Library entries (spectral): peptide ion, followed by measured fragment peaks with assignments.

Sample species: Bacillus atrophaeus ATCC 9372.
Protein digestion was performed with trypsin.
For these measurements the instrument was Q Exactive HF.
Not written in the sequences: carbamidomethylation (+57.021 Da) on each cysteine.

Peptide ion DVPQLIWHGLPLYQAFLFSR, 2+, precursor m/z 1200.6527
> 175.118 / 61 (y1)
> 187.108 / 49 (a2)
> 208.019 / 45
> 225.123 / 44
> 226.118 / 321 (internal PQ)
> 262.147 / 41 (y2)
> 311.210 / 47
> 320.518 / 43
> 324.143 / 65 (internal WH)
> 339.201 / 437 (internal PQL)
> 381.167 / 43 (internal WHG)
> 409.220 / 99 (y3)
> 424.292 / 90
> 440.213 / 109 (b4)
> 452.284 / 266 (internal PQLI)
> 456.243 / 53
> 494.243 / 66
> 521.311 / 66
> 522.306 / 63 (y4)
> 525.299 / 65 (a5)
> 553.297 / 431 (b5)
> 602.973 / 47
> 638.368 / 110 (internal PQLIW)
> 666.377 / 146 (b6)
> 669.372 / 51 (y5)
> 686.332 / 54
> 693.562 / 45
> 740.401 / 82 (y6)
> 747.421 / 55
> 774.917 / 48 (y13(2+))
> 775.418 / 136 (internal PQLIWH)
> 852.461 / 195 (b7)
> 853.447 / 70
> 868.455 / 161 (y7)
> 924.481 / 82
> 924.997 / 71
> 945.537 / 94
> 961.515 / 88 (a8)
> 970.650 / 51
> 981.522 / 62
> 989.506 / 136 (b8)
> 1031.531 / 60 (y8)
> 1046.532 / 137 (b9)
> 1093.598 / 439 (y18(2+))
> 1094.100 / 740 (y18(2+) M+1)
> 1095.076 / 82
> 1131.609 / 59
> 1132.613 / 60
> 1143.124 / 97 (y19(2+))
> 1159.615 / 197 (b10)
> 1161.598 / 61
> 1192.615 / 92
> 1241.666 / 999 (y10)
> 1243.651 / 152
> 1354.735 / 108 (y11)
> 1355.743 / 113 (y11 M+1)
> 1411.767 / 879 (y12)
> 1532.803 / 57 (b13)
> 1548.830 / 727 (y13)
> 1595.825 / 53
> 1734.910 / 789 (y14)
> 1737.880 / 75
> 1848.020 / 192 (y15)
> 1848.960 / 177
Assignment confidence: 0.99

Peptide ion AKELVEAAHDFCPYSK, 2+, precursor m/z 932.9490
> 129.102 / 630 (y1-18)
> 167.016 / 306
> 175.118 / 516
> 234.143 / 387 (y2)
> 263.584 / 285
> 358.930 / 294
> 399.221 / 388
> 494.257 / 999 (y4)
> 533.436 / 371
> 594.744 / 346
> 605.773 / 332
> 741.417 / 388 (b7)
> 768.854 / 403 (y13(2+))
> 801.351 / 529 (y6)
> 812.453 / 569 (b8)
> 916.377 / 462 (y7)
> 1053.444 / 578 (y8)
> 1064.521 / 449 (b10)
> 1124.466 / 462 (y9)
> 1195.492 / 702 (y10)
> 1196.520 / 557
> 1324.531 / 763 (y11)
> 1325.575 / 711
> 1371.615 / 762 (b12)
> 1372.638 / 575
> 1423.640 / 780 (y12)
> 1425.623 / 512
> 1671.054 / 361
Assignment confidence: 0.98

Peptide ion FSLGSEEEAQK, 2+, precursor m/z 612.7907
> 86.097 / 908 (imm. L/I)
> 100.494 / 42
> 101.071 / 71 (imm. Q)
> 110.071 / 80
> 120.081 / 999 (imm. F)
> 129.102 / 234 (y1-18)
> 130.086 / 109 (y1-17)
> 136.075 / 69
> 147.112 / 185 (y1)
> 157.133 / 59
> 162.091 / 95
> 171.112 / 89 (internal LG)
> 173.128 / 144
> 175.118 / 91
> 204.133 / 50
> 207.113 / 450 (a2)
> 217.096 / 144 (b2-18)
> 221.083 / 70
> 235.107 / 380 (b2)
> 239.094 / 125
> 240.135 / 54
> 244.164 / 86
> 258.145 / 133 (y2-17)
> 264.515 / 44
> 275.171 / 59 (y2)
> 275.205 / 46
> 286.014 / 54
> 286.139 / 65
> 287.007 / 131
> 299.061 / 126
> 300.061 / 54
> 301.057 / 97
> 330.181 / 72 (b3-18)
> 346.208 / 159 (y3)
> 351.202 / 44
> 355.069 / 351
> 357.067 / 567
> 413.088 / 45
> 417.031 / 72
> 420.991 / 66
> 475.251 / 93 (y4)
> 486.734 / 63 (y9-18(2+))
> 589.834 / 45
> 601.821 / 54
> 603.214 / 128
> 604.291 / 148 (y5)
> 733.336 / 155 (y6)
> 820.368 / 280 (y7)
> 859.384 / 77 (y8-18)
> 860.374 / 61
> 877.389 / 881 (y8)
> 990.472 / 336 (y9)
> 1077.497 / 136 (y10)
Assignment confidence: 0.99